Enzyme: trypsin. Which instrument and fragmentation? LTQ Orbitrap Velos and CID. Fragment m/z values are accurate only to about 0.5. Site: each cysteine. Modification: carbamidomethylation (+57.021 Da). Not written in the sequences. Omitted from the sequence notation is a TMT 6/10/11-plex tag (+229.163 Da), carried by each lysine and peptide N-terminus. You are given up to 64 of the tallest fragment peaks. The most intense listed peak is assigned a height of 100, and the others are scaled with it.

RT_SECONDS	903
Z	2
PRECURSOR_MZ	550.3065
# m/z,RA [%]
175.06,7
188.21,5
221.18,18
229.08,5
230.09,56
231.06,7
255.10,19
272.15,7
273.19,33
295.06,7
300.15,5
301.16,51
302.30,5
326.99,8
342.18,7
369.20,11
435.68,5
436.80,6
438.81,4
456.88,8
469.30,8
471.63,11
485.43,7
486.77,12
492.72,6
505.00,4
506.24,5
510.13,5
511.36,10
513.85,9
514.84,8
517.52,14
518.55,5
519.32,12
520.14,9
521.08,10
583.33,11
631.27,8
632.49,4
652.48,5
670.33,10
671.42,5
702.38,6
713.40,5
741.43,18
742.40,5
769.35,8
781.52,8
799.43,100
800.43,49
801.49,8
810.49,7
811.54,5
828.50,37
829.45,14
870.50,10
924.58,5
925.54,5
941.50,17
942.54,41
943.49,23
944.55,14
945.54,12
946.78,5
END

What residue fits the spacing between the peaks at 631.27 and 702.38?
Observed 71.11, residue mass 71.04, matched to alanine (A).

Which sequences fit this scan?
APANSASPR (prob. 0.99)

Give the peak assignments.
y1 = 175.06, y2-NH3 = 255.10, y2 = 272.15, a1 = 273.19, b1 = 301.16, y3-NH3 = 342.18, b3 = 469.30, b4 = 583.33, y6 = 631.27, b5-H2O = 652.48, b5 = 670.33, b5 isotope = 671.42, y7 = 702.38, a6 = 713.40, b6 = 741.43, b6 isotope = 742.40, y8 = 799.43, y8 isotope = 800.43, b7-H2O = 810.49, b7 = 828.50, b7 isotope = 829.45, b8 = 925.54

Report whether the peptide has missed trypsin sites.
No.